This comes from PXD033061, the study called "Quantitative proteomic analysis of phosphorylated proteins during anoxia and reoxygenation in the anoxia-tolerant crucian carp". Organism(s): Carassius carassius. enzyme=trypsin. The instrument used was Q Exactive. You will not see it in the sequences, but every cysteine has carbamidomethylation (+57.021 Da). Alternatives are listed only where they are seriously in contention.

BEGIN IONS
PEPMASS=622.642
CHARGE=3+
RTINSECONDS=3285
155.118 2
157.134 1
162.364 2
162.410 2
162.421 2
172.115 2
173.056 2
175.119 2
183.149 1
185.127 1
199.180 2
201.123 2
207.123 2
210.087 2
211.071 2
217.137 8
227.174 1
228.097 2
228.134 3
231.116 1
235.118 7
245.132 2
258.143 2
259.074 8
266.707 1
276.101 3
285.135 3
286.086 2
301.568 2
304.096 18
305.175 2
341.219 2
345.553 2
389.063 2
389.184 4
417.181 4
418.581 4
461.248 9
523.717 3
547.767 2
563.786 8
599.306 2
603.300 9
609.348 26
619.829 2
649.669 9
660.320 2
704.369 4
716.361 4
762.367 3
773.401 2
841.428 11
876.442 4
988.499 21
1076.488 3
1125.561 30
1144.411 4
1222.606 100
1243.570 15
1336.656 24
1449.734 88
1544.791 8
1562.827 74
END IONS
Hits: {"N(deam)GMILNPHFHKDWQK": "70%"}
Observed mass: 1864.904 Da
Peak identities: {"173.06": "b2", "199.18": "int(IL-CO)", "207.12": "int(PH-CO)", "217.14": "int(MI-CO)", "227.17": "int(IL)", "228.13": "int(LN)", "235.12": "int(PH)", "245.13": "int(MI)", "258.14": "y2-NH3", "276.10": "a3", "285.14": "int(HF)", "286.09": "b3-H2O", "304.10": "b3", "341.22": "int(ILN)", "389.18": "a4", "417.18": "b4", "461.25": "y3", "603.30": "y9-NH3++", "660.32": "y10-NH3++", "704.37": "y5", "716.36": "y11-H2O++", "762.37": "int(PHFHKD)", "773.40": "y12-NH3++", "841.43": "y6", "988.50": "y7", "1125.56": "y8", "1222.61": "y9", "1336.66": "y10", "1449.73": "y11", "1544.79": "y12-H2O", "1562.83": "y12"}